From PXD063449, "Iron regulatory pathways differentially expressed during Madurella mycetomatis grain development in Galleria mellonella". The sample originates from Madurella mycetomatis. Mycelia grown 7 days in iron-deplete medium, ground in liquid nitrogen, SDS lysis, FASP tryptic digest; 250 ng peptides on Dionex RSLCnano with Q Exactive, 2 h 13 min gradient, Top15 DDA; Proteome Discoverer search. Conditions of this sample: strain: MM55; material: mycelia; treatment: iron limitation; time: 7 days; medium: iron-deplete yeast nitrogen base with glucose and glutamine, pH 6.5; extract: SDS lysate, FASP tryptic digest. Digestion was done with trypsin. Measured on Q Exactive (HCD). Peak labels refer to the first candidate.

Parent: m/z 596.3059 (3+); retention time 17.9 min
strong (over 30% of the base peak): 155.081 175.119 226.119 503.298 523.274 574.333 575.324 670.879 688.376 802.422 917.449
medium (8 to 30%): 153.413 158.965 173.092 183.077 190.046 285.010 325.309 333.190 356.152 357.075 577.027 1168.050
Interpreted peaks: 175.119 y1 +R, 333.190 y3 +GT, 503.298 y5 +GI, 574.333 y6 +A, 688.376 y7 +N, 802.422 y8 +N, 917.449 y9 +D, 523.274 y10(2+) +K, 183.077 b2-H2O, 173.092 a2
Likeliest peptide: EANKEVAKDNNAGIGTR, 99%
Precursor error: -0.6 ppm
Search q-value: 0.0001
Protein: Glucose-repressible gene protein (MMYC01_203551, A0A175WBR2)
Organism: Madurella mycetomatis
Precursor neutral mass: 1785.896 Da
Residues the ladder does not order: E1-A7, G13-I14, G15-T16